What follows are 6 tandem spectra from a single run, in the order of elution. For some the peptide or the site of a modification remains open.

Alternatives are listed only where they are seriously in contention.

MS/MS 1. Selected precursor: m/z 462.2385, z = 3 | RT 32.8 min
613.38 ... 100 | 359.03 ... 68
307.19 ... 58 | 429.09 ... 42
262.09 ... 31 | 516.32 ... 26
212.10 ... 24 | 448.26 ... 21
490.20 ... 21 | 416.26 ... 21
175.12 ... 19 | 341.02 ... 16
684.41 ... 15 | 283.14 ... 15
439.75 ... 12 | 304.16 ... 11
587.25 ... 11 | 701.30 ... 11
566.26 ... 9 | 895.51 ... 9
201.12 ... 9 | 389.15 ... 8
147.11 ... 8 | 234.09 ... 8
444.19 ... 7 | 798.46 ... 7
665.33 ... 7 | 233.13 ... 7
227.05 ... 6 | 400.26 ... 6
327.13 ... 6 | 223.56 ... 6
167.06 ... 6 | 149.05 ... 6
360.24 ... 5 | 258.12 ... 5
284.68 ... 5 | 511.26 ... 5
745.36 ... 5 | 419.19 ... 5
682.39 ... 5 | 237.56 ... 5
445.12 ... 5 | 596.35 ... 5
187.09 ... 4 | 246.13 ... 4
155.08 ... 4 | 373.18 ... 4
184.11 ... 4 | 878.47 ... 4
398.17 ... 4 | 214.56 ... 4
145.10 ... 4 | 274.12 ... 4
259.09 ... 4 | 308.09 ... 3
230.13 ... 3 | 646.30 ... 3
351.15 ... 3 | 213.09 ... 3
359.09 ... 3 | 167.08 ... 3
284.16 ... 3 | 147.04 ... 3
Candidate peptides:
  TC[Carbamidomethyl]LDPNAPGVK[Carbamidomethyl]R (0.90)
Modifications: carbamidomethylation on C2 and carbamidomethylation on K11 | Molecular formula: C57H97N19O19S
Fragment matches:
613.38 ... 100 y5 | 359.03 ... 68 ?
307.19 ... 58 y5(2+) | 429.09 ... 42 ?
262.09 ... 31 b2 | 516.32 ... 26 y4
212.10 ... 24 internal PN | 448.26 ... 21 y8(2+)
490.20 ... 21 b4 | 416.26 ... 21 ?
175.12 ... 19 y1 | 341.02 ... 16 ?
684.41 ... 15 y6 | 283.14 ... 15 internal PNA
439.75 ... 12 y8-17(2+) | 304.16 ... 11 ?
587.25 ... 11 b5 | 701.30 ... 11 b6
566.26 ... 9 ? | 895.51 ... 9 y8
201.12 ... 9 ? | 389.15 ... 8 internal C[Carbamidomethyl]LD
147.11 ... 8 ? | 234.09 ... 8 a2
444.19 ... 7 ? | 798.46 ... 7 y7
665.33 ... 7 ? | 233.13 ... 7 ?
227.05 ... 6 ? | 400.26 ... 6 ?
327.13 ... 6 internal DPN | 223.56 ... 6 ?
167.06 ... 6 ? | 149.05 ... 6 ?
360.24 ... 5 y2 | 258.12 ... 5 ?
284.68 ... 5 ? | 511.26 ... 5 ?
745.36 ... 5 ? | 419.19 ... 5 ?
682.39 ... 5 ? | 237.56 ... 5 ?
445.12 ... 5 ? | 596.35 ... 5 y5-17
187.09 ... 4 ? | 246.13 ... 4 internal C[Carbamidomethyl]L-28
155.08 ... 4 internal PG | 373.18 ... 4 ?
184.11 ... 4 internal PN-28 | 878.47 ... 4 ?
398.17 ... 4 internal DPNA | 214.56 ... 4 ?
145.10 ... 4 ? | 274.12 ... 4 internal C[Carbamidomethyl]L
259.09 ... 4 ? | 308.09 ... 3 ?
230.13 ... 3 ? | 646.30 ... 3 ?
351.15 ... 3 ? | 213.09 ... 3 internal DP
359.09 ... 3 ? | 167.08 ... 3 ?
284.16 ... 3 ? | 147.04 ... 3 ?

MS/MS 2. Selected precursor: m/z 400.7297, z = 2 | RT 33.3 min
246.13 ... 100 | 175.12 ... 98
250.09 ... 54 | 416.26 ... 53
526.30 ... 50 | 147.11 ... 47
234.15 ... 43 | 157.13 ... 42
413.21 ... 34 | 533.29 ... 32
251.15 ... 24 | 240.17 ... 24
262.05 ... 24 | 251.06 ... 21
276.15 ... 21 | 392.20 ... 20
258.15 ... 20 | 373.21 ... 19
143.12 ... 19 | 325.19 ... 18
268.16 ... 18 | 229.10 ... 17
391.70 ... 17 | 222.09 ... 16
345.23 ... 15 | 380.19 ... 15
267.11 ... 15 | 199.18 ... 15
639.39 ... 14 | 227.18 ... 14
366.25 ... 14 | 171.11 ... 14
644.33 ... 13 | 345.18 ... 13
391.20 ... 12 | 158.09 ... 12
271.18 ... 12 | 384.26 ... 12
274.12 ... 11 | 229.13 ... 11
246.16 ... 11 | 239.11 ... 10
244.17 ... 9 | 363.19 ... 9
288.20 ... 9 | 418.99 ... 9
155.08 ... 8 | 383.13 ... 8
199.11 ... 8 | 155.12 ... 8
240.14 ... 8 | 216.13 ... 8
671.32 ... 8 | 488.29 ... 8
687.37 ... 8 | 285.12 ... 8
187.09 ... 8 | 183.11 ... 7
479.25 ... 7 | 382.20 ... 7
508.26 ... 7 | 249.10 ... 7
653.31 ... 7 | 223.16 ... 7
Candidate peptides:
  [Delta:H(2)C(2)]-LQGIESK (0.90)
Modifications: an acetaldehyde adduct on the N-terminus
Fragment matches:
246.13 ... 100 ? | 175.12 ... 98 ?
250.09 ... 54 ? | 416.26 ... 53 ?
526.30 ... 50 ? | 147.11 ... 47 y1
234.15 ... 43 y2 | 157.13 ... 42 ?
413.21 ... 34 ? | 533.29 ... 32 y5
251.15 ... 24 ? | 240.17 ... 24 a2
262.05 ... 24 ? | 251.06 ... 21 ?
276.15 ... 21 ? | 392.20 ... 20 ?
258.15 ... 20 ? | 373.21 ... 19 ?
143.12 ... 19 ? | 325.19 ... 18 b3
268.16 ... 18 b2 | 229.10 ... 17 ?
391.70 ... 17 ? | 222.09 ... 16 ?
345.23 ... 15 ? | 380.19 ... 15 ?
267.11 ... 15 ? | 199.18 ... 15 ?
639.39 ... 14 ? | 227.18 ... 14 ?
366.25 ... 14 ? | 171.11 ... 14 ?
644.33 ... 13 y6-17 | 345.18 ... 13 y3-18
391.20 ... 12 ? | 158.09 ... 12 ?
271.18 ... 12 ? | 384.26 ... 12 ?
274.12 ... 11 ? | 229.13 ... 11 ?
246.16 ... 11 ? | 239.11 ... 10 ?
244.17 ... 9 ? | 363.19 ... 9 y3
288.20 ... 9 ? | 418.99 ... 9 ?
155.08 ... 8 ? | 383.13 ... 8 ?
199.11 ... 8 ? | 155.12 ... 8 ?
240.14 ... 8 ? | 216.13 ... 8 y2-18
671.32 ... 8 ? | 488.29 ... 8 ?
687.37 ... 8 ? | 285.12 ... 8 ?
187.09 ... 8 ? | 183.11 ... 7 ?
479.25 ... 7 ? | 382.20 ... 7 ?
508.26 ... 7 ? | 249.10 ... 7 ?
653.31 ... 7 ? | 223.16 ... 7 ?

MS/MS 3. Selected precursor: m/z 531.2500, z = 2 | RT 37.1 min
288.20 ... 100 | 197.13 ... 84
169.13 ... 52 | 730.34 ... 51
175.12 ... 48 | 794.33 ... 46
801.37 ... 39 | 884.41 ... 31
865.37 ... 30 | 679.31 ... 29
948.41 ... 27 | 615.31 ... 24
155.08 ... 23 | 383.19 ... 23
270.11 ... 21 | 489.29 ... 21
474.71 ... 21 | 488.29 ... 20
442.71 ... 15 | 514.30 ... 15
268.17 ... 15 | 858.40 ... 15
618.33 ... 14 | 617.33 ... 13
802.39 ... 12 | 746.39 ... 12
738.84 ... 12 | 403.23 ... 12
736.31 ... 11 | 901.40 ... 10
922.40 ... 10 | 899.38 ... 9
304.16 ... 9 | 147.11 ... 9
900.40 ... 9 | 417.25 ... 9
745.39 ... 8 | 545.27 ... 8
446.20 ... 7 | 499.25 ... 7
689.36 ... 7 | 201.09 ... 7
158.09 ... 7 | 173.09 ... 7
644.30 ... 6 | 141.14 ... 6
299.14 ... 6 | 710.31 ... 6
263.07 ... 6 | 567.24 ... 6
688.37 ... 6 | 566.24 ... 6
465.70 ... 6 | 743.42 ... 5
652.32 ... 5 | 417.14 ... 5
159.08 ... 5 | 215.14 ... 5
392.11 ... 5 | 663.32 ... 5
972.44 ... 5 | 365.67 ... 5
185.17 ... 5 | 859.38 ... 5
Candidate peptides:
  [Delta:H(2)C(2)]-LGADM[Oxidation]EDLR (0.70)
  something else (0.30)
Fragment matches:
288.20 ... 100 y2 | 197.13 ... 84 b2
169.13 ... 52 a2 | 730.34 ... 51 y6-64
175.12 ... 48 y1 | 794.33 ... 46 y6
801.37 ... 39 y7-64 | 884.41 ... 31 ?
865.37 ... 30 y7 | 679.31 ... 29 y5
948.41 ... 27 ? | 615.31 ... 24 y5-64
155.08 ... 23 ? | 383.19 ... 23 b4
270.11 ... 21 ? | 489.29 ... 21 ?
474.71 ... 21 ? | 488.29 ... 20 ?
442.71 ... 15 ? | 514.30 ... 15 ?
268.17 ... 15 b3 | 858.40 ... 15 y8-64
618.33 ... 14 ? | 617.33 ... 13 ?
802.39 ... 12 ? | 746.39 ... 12 ?
738.84 ... 12 ? | 403.23 ... 12 y3
736.31 ... 11 ? | 901.40 ... 10 ?
922.40 ... 10 y8 | 899.38 ... 9 ?
304.16 ... 9 ? | 147.11 ... 9 ?
900.40 ... 9 ? | 417.25 ... 9 ?
745.39 ... 8 ? | 545.27 ... 8 ?
446.20 ... 7 ? | 499.25 ... 7 p-64(2+)
689.36 ... 7 ? | 201.09 ... 7 ?
158.09 ... 7 y1-17 | 173.09 ... 7 ?
644.30 ... 6 ? | 141.14 ... 6 ?
299.14 ... 6 ? | 710.31 ... 6 ?
263.07 ... 6 internal DM[Oxidation] | 567.24 ... 6 ?
688.37 ... 6 ? | 566.24 ... 6 ?
465.70 ... 6 ? | 743.42 ... 5 ?
652.32 ... 5 ? | 417.14 ... 5 ?
159.08 ... 5 ? | 215.14 ... 5 ?
392.11 ... 5 internal DM[Oxidation]E | 663.32 ... 5 ?
972.44 ... 5 ? | 365.67 ... 5 ?
185.17 ... 5 ? | 859.38 ... 5 ?

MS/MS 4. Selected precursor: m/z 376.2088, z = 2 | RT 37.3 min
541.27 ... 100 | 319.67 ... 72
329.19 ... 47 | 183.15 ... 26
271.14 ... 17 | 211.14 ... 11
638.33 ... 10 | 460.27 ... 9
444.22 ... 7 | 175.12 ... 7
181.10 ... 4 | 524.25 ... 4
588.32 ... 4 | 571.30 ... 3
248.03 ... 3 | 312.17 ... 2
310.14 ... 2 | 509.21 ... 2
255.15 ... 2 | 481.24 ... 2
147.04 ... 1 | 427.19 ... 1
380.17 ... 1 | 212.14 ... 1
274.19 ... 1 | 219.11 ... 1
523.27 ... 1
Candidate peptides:
  LPPDGPR (0.99)
Modifications: none | Molecular formula: C33H54N10O10 | Cleavage: one end was not made by the enzyme
Fragment matches:
541.27 ... 100 y5 | 319.67 ... 72 y6(2+)
329.19 ... 47 y3 | 183.15 ... 26 a2
271.14 ... 17 y5(2+) | 211.14 ... 11 b2
638.33 ... 10 y6 | 460.27 ... 9 ?
444.22 ... 7 y4 | 175.12 ... 7 y1
181.10 ... 4 ? | 524.25 ... 4 y5-17
588.32 ... 4 ? | 571.30 ... 3 ?
248.03 ... 3 ? | 312.17 ... 2 y3-17
310.14 ... 2 internal PPD | 509.21 ... 2 ?
255.15 ... 2 y2-17 | 481.24 ... 2 ?
147.04 ... 1 ? | 427.19 ... 1 y4-17
380.17 ... 1 ? | 212.14 ... 1 b2 M+1
274.19 ... 1 ? | 219.11 ... 1 ?
523.27 ... 1 y5-18

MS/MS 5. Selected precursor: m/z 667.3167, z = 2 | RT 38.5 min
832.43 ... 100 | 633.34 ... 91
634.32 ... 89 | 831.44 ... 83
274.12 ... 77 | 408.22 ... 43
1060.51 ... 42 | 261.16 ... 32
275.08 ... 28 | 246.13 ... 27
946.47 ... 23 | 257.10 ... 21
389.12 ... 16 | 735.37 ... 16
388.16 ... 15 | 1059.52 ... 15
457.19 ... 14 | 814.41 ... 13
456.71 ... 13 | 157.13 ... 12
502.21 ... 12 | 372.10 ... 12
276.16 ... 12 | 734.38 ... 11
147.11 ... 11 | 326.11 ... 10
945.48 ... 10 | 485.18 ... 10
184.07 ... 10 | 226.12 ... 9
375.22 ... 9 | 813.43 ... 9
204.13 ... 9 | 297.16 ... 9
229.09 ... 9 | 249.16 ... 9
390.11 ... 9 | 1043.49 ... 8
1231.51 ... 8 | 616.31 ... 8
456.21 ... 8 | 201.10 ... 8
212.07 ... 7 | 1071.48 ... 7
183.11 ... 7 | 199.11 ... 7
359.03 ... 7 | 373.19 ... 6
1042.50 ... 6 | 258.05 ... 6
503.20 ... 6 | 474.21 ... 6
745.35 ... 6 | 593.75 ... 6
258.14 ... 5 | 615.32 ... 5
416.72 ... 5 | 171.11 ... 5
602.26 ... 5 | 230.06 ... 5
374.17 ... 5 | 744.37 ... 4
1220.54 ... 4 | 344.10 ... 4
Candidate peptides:
  LC[Carbamidomethyl]NN[Deamidated]PTPQFGGK (0.40)
  LC[Carbamidomethyl]NNPTPQ[Deamidated]FGGK (0.35)
  something else (0.25)
The doubt is over which residue is modified.
Fragment matches (top candidate):
832.43 ... 100 ? | 633.34 ... 91 y6
634.32 ... 89 ? | 831.44 ... 83 y8
274.12 ... 77 b2 | 408.22 ... 43 y4
1060.51 ... 42 y10 | 261.16 ... 32 y3
275.08 ... 28 internal C[Carbamidomethyl]N | 246.13 ... 27 a2
946.47 ... 23 y9 | 257.10 ... 21 ?
389.12 ... 16 ? | 735.37 ... 16 ?
388.16 ... 15 b3 | 1059.52 ... 15 ?
457.19 ... 14 ? | 814.41 ... 13 y8-17
456.71 ... 13 ? | 157.13 ... 12 ?
502.21 ... 12 ? | 372.10 ... 12 ?
276.16 ... 12 ? | 734.38 ... 11 y7
147.11 ... 11 y1 | 326.11 ... 10 ?
945.48 ... 10 ? | 485.18 ... 10 b4-18
184.07 ... 10 ? | 226.12 ... 9 internal PQ
375.22 ... 9 ? | 813.43 ... 9 y8-18
204.13 ... 9 y2 | 297.16 ... 9 ?
229.09 ... 9 ? | 249.16 ... 9 ?
390.11 ... 9 internal C[Carbamidomethyl]NN[Deamidated] | 1043.49 ... 8 y10-18 M+1
1231.51 ... 8 ? | 616.31 ... 8 y6-17
456.21 ... 8 ? | 201.10 ... 8 ?
212.07 ... 7 ? | 1071.48 ... 7 ?
183.11 ... 7 ? | 199.11 ... 7 internal PT
359.03 ... 7 ? | 373.19 ... 6 internal PQF
1042.50 ... 6 y10-18 | 258.05 ... 6 ?
503.20 ... 6 ? | 474.21 ... 6 ?
745.35 ... 6 ? | 593.75 ... 6 ?
258.14 ... 5 ? | 615.32 ... 5 ?
416.72 ... 5 ? | 171.11 ... 5 internal PT-28
602.26 ... 5 y11-17(2+) | 230.06 ... 5 ?
374.17 ... 5 ? | 744.37 ... 4 ?
1220.54 ... 4 y11 | 344.10 ... 4 ?

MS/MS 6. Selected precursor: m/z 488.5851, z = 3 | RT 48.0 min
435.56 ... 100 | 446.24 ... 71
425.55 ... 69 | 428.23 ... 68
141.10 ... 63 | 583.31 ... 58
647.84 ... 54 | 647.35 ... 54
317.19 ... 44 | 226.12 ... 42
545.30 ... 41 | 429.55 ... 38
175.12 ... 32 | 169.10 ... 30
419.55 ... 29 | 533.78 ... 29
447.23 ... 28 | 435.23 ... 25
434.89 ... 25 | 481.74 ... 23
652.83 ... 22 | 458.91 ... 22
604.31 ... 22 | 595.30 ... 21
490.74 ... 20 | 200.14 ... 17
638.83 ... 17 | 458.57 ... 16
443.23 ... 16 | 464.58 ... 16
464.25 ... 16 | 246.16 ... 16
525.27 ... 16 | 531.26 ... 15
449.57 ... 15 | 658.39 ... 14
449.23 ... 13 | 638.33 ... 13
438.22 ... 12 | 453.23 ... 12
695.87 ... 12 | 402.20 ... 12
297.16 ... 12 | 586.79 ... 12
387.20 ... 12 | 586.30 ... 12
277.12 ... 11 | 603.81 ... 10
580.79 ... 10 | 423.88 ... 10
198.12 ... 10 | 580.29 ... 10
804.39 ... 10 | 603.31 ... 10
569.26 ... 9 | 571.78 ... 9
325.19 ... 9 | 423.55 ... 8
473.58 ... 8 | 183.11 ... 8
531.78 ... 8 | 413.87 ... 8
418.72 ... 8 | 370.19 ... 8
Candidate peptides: no peptide assigned

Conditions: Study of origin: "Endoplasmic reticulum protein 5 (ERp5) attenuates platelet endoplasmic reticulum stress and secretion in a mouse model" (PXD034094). The biological material was derived from Mus musculus. The study asks how loss of the intracellular protein disulphide isomerase ERp5 (Pdia6) affects platelet ER stress and secretion, using mice with a platelet-specific ERp5 knockout (Pf4Cre+/ERp5fl/fl) and wild-type controls. Platelet lysates and thrombin-activated releasates were profiled by label-free proteomics. Recorded for this sample: genotype: wild type; material: platelet releasate; treatment: thrombin 0.5 U/ml; time: 5 min; sex: male. enzyme=trypsin. Spectra were acquired by HCD fragmentation; the instrument was Q Exactive HF.